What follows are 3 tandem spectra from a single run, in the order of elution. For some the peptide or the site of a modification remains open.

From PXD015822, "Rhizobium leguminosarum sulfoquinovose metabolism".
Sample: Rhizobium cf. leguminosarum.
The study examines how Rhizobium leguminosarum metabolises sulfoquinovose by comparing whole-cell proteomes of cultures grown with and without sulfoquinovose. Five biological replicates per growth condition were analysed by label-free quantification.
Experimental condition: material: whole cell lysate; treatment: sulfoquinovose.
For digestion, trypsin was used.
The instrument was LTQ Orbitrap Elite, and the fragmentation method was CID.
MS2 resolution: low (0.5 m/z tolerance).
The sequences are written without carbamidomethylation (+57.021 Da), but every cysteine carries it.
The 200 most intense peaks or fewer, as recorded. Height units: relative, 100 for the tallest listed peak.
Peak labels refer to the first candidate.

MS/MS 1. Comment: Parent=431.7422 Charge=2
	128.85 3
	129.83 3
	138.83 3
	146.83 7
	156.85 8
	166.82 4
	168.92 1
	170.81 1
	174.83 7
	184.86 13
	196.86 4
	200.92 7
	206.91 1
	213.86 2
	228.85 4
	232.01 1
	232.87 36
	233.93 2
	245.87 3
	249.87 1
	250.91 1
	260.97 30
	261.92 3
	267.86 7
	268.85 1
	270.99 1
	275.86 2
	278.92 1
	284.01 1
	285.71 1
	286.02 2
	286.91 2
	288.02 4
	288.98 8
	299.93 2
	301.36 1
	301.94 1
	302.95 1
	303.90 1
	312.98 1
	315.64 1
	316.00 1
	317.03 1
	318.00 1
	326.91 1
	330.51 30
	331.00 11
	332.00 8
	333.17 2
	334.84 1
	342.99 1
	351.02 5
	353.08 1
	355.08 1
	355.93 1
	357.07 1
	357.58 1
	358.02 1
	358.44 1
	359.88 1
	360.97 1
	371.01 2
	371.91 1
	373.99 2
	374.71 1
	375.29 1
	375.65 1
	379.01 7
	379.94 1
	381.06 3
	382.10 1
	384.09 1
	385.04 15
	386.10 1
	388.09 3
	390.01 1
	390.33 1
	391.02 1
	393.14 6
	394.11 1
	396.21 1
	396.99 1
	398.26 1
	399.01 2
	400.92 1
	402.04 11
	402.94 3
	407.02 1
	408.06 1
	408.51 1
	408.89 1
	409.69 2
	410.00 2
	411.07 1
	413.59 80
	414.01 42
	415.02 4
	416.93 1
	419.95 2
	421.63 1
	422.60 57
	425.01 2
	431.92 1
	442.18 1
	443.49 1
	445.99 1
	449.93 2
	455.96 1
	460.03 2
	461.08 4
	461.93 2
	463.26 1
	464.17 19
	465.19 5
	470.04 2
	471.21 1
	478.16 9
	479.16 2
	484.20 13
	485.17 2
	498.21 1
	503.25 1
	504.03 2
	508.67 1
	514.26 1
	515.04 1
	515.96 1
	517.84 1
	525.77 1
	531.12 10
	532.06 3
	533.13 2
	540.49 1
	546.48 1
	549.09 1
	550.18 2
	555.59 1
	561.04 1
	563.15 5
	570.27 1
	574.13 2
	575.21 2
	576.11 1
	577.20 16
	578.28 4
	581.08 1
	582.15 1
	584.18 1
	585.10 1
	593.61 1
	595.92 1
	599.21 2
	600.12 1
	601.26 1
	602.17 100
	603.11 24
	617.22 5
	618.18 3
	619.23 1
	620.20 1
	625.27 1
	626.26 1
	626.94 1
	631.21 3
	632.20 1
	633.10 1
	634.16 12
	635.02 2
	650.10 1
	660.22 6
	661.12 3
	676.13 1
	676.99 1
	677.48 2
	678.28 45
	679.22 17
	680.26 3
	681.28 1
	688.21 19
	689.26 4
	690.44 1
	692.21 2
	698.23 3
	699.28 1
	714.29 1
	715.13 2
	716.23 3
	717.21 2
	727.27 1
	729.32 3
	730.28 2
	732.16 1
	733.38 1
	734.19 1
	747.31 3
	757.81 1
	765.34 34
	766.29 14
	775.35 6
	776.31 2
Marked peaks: y2 (288.98), y3 (402.04), y4 (531.12), y5 (602.17), b2 (260.97), b4 (461.08), b6 (688.21), y3-NH3 (385.04), y6-NH3 (698.23), a2 (232.87), precursor-H2O++ (422.60), y3-NH3 iso1 (386.10), y3 iso1 (402.94), b4 iso1 (461.93), y4 iso1 (532.06), y5 iso1 (603.11), b6 iso1 (689.26), y6-NH3 iso1 (699.28)
Candidate: FLAEINR
ID confidence: fair

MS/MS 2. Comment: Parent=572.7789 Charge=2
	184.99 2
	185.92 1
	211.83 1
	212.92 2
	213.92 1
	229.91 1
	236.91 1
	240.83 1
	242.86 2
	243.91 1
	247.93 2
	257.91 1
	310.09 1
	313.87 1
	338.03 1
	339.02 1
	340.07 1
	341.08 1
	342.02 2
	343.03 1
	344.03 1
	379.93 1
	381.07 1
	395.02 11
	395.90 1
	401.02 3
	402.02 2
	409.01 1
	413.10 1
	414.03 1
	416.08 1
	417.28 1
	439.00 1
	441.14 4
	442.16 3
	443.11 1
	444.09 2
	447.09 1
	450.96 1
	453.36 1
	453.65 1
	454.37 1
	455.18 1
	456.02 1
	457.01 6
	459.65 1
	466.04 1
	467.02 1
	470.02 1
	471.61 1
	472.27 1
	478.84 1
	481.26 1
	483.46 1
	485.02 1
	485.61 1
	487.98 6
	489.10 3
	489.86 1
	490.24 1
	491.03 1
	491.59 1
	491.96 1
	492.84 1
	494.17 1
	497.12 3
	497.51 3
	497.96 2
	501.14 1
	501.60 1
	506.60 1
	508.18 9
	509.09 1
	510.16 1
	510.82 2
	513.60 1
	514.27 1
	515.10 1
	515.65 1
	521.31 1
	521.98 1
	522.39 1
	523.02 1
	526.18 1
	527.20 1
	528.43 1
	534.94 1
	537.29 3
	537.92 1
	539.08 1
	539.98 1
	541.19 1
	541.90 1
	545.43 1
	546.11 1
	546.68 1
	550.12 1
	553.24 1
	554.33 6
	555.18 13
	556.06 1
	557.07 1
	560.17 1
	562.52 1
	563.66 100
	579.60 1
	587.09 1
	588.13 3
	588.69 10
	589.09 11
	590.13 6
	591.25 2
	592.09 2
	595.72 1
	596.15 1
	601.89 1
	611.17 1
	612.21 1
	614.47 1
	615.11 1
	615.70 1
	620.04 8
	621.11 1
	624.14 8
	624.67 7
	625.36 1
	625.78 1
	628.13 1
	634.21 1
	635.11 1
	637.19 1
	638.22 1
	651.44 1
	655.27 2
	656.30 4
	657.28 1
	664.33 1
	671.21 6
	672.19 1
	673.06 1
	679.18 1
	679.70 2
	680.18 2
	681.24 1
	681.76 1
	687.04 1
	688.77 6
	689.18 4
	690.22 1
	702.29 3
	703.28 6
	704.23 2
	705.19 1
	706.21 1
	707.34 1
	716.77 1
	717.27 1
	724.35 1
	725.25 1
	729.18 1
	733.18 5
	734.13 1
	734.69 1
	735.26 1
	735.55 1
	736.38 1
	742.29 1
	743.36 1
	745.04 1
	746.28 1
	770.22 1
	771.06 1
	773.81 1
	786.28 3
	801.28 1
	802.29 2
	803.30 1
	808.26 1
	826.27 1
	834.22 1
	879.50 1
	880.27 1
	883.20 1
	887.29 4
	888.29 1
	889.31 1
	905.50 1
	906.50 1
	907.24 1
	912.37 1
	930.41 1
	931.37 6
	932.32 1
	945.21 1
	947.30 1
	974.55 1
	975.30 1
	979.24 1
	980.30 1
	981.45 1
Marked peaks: y3 (395.02), y4 (508.18), y5 (671.21), y6 (786.28), y7 (887.29), y7++ (444.09), b3-NH3 (342.02), b4-NH3 (457.01), b5-NH3 (620.04), b6-NH3 (733.18), precursor-H2O++ (563.66), y3 iso1 (395.90), y4 iso1 (509.09), b5-NH3 iso1 (621.11), y5 iso1 (672.19), b6-NH3 iso1 (734.13), y7 iso1 (888.29)
Candidate: QETDYIFTK
ID confidence: good
Monoisotopic mass: 1143.5448 Da

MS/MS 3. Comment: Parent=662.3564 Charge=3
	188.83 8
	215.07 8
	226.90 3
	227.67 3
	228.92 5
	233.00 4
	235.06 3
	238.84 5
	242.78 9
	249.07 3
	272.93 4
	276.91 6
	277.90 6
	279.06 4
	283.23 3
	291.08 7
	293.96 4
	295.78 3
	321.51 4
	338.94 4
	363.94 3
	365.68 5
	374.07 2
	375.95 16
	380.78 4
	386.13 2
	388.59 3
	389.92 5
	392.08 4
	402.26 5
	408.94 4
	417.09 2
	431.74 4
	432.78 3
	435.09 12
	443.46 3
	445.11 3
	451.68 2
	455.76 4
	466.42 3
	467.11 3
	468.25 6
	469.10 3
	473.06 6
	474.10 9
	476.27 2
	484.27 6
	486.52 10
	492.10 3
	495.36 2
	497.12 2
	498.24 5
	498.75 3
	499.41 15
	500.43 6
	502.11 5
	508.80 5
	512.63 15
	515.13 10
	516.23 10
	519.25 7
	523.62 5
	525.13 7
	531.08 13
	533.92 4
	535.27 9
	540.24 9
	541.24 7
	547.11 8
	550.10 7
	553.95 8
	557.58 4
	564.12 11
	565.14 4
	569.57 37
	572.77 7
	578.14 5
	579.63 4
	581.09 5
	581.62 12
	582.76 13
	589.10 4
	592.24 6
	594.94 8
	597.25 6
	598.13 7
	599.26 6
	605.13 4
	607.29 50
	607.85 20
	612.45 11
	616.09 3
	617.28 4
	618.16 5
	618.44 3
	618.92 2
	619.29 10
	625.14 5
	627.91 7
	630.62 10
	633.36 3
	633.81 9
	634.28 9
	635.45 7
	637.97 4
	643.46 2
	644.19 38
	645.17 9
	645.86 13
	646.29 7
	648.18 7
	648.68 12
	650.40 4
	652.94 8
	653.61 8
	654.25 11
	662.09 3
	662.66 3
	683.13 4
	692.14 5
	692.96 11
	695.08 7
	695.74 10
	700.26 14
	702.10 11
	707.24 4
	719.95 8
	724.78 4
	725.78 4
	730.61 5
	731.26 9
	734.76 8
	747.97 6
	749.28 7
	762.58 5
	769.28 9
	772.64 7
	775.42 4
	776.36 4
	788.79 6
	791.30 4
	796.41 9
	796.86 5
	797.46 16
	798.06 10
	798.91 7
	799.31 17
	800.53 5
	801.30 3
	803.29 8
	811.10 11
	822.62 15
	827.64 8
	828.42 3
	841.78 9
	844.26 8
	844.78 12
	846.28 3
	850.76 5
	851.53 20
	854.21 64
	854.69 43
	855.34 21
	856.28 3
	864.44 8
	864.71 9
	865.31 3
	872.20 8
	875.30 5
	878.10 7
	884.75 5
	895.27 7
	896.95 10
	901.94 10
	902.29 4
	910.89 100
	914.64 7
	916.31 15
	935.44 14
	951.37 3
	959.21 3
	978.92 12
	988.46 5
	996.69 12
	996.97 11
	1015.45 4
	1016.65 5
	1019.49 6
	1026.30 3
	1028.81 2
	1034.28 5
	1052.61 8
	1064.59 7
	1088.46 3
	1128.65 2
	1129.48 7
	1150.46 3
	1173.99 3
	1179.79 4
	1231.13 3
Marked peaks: no assignments
Candidate: unassigned